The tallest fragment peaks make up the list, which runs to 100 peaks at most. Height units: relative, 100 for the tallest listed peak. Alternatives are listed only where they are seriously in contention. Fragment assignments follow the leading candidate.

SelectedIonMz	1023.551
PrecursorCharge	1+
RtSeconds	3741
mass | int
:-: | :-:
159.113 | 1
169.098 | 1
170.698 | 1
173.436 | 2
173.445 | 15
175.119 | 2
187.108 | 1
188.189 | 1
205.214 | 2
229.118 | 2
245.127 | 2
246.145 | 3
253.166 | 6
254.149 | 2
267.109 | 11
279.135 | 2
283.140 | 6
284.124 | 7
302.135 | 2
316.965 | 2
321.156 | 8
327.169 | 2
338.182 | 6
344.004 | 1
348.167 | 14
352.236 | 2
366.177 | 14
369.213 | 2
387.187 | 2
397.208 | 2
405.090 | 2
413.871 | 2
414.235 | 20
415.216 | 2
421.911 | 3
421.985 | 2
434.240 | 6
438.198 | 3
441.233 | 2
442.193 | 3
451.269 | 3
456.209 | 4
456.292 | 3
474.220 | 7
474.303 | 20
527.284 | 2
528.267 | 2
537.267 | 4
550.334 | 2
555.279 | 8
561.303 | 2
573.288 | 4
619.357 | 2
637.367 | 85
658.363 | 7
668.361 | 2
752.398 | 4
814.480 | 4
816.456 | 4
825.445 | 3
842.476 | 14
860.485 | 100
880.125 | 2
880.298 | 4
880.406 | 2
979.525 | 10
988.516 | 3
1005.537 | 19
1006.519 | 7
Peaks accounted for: 338.182 -> y2+ +RY; 451.269 -> y3+ +L; 550.334 -> y4+ +V; 637.367 -> y5+ +S; 752.398 -> y6+ +D; 387.187 -> b4+; 474.220 -> b5+ +S; 573.288 -> b6+ +V; 842.476 -> b8+ +LR; 619.357 -> y5-H2O+; 456.209 -> b5-H2O+; 555.279 -> b6-H2O+; 668.361 -> b7-H2O+; 825.445 -> b8-NH3+; 814.480 -> a8+; 1005.537 -> p-H2O+; 1006.519 -> p-NH3+; 284.124 -> internal DSV-H2O; 302.135 -> internal DSV; 415.216 -> internal LDSV; 456.292 -> internal SVLR
Shortlist:
1. GTLDSVLRY [0.99]
Modifications: none
Share of listed intensity explained: 38%
Protein match: Nucleolar pre-ribosomal-associated protein 1 (URB1, O60287)
Position in protein: 1944-1952
Protein's organism: Homo sapiens
Order not shown by the fragments: G1-L3

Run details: Sample source (organism): Homo sapiens. There was no protease digestion in this experiment. Analysis was carried out on Orbitrap Fusion.